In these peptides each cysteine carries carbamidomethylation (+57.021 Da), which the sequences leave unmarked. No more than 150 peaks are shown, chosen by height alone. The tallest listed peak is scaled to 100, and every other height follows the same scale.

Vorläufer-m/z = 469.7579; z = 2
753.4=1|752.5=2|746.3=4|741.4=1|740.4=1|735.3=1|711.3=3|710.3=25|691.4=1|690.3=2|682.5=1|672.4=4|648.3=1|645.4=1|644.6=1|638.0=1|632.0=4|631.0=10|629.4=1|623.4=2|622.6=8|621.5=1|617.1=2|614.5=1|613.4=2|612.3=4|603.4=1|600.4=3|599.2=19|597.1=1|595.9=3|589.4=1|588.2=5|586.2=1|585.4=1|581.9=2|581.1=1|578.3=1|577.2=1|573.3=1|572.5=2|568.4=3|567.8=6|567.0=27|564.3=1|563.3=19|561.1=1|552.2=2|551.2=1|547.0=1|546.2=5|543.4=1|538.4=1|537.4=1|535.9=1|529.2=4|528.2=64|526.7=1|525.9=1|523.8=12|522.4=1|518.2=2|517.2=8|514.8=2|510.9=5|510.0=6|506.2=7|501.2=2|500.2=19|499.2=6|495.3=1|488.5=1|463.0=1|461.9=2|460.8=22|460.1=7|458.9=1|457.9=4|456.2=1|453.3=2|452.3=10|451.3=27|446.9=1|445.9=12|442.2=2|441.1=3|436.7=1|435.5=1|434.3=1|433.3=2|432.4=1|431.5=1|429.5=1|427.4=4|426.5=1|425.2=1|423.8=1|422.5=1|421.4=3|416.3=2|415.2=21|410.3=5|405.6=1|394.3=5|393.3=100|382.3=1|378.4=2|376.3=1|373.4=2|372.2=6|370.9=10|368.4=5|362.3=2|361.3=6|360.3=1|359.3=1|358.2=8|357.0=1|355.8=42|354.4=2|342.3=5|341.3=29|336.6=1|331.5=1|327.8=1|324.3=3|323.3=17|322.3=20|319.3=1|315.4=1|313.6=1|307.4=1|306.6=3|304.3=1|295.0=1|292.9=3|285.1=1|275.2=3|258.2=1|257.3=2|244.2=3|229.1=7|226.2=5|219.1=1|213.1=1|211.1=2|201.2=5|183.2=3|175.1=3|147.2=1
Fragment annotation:
- 175.1: y1
- 201.2: a2
- 211.1: b2-H2O
- 229.1: b2
- 322.3: y2
- 355.8: y6^2
- 358.2: b3-H2O
- 359.3: b3-H2O 13C
- 393.3: y3
- 394.3: y3 13C
- 415.2: b4-H2O
- 416.3: b4-H2O 13C
- 460.8: parent-H2O^2
- 506.2: y4
- 528.2: b5-H2O
- 529.2: b5-H2O 13C
- 563.3: y5
- 564.3: y5 13C
- 599.2: b6-H2O
- 600.4: b6-H2O 13C
- 710.3: y6
- 711.3: y6 13C
- 746.3: b7-H2O
Candidate peptides:
  EVFGLAFR (confidence 99%)
Modifications: none
Formula: C45H67N11O11
Mass error: -1.0 ppm
Measured neutral mass: 937.501 Da

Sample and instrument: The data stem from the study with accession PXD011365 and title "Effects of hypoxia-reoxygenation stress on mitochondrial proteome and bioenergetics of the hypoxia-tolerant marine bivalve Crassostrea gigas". The specimen is from Magallana gigas. The digesting enzyme was trypsin. Low-resolution MS/MS; allow 0.5 m/z on fragment masses.